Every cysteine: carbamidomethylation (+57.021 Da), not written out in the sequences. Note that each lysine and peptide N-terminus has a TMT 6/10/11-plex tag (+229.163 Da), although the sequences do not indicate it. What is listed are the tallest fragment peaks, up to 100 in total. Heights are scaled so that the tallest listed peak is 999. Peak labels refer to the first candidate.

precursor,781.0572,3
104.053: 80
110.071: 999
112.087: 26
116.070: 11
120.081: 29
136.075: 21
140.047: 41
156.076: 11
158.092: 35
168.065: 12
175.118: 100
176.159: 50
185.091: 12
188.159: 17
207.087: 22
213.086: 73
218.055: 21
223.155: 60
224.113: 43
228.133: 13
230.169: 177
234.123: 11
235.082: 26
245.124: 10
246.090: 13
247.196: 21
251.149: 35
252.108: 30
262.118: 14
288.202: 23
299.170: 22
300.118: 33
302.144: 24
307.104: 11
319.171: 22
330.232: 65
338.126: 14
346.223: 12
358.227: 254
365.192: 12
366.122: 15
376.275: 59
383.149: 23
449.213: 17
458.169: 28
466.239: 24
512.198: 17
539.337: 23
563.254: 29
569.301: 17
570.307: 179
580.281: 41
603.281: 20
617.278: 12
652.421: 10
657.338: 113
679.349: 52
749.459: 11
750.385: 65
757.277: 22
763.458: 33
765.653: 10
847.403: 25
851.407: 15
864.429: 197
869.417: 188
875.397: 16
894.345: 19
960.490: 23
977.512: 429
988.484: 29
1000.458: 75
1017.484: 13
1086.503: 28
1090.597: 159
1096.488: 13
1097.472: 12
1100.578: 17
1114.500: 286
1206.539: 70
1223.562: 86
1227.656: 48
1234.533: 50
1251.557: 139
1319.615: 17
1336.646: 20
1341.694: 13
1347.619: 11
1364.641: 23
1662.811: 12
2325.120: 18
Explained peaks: 175.118 (y1) | 319.171 (y3) | 466.239 (y4) | 580.281 (y5) | 679.349 (y6) | 750.385 (y7) | 864.429 (y8) | 977.512 (y9) | 1090.597 (y10) | 1227.656 (y11) | 1341.694 (y12) | 358.227 (b1) | 570.307 (b3) | 657.338 (b4) | 869.417 (b6) | 1000.458 (b7) | 1114.500 (b8) | 1251.557 (b9) | 1364.641 (b10) | 1662.811 (b13) | 158.092 (y1-NH3) | 245.124 (y2-NH3) | 302.144 (y3-NH3) | 449.213 (y4-NH3) | 563.254 (y5-NH3) | 847.403 (y8-NH3) | 960.490 (y9-NH3) | 851.407 (b6-H2O) | 1096.488 (b8-H2O) | 1097.472 (b8-NH3) | 1234.533 (b9-NH3) | 617.278 (b9-H2O++) | 1347.619 (b10-NH3) | 330.232 (a1) | 1086.503 (a8) | 1223.562 (a9) | 1336.646 (a10) | 185.091 (int(SP)) | 213.086 (int(PD)) | 223.155 (int(HI-CO)) | 224.113 (int(NH-CO)) | 228.133 (int(IN)) | 234.123 (int(NF-CO)) | 246.090 (int(MN)) | 251.149 (int(HI)) | 252.108 (int(NH)) | 262.118 (int(NF)) | 299.170 (int(INA)) | 300.118 (int(PDS)) | 365.192 (int(NHI)) | 383.149 (int(MNH)) | 458.169 (int(PDMN)) | 512.198 (int(PDSPD)) | 104.053 (imm. M) | 110.071 (imm. H) | 112.087 (imm. R-NH3) | 120.081 (imm. F) | 230.169 (tag ion)
ID: QPDSPDMNHIINAVNFGSR
ID confidence: 0.99
PTMs: only the fixed ones
Calculated mass: 2340.1484 Da
Precursor error: +0.6 ppm
Share of listed intensity explained: 86%
Backbone bonds with an ion: 15 of 18
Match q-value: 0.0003
Organism: Nematostella vectensis

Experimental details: The sample originates from Nematostella vectensis. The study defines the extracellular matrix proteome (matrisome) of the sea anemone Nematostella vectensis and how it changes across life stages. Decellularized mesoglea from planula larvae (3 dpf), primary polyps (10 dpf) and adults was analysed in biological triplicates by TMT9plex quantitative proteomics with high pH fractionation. Conditions of this sample: material: decellularized mesoglea (extracellular matrix). Protein cleavage by trypsin. Mass spectrometer: Q Exactive.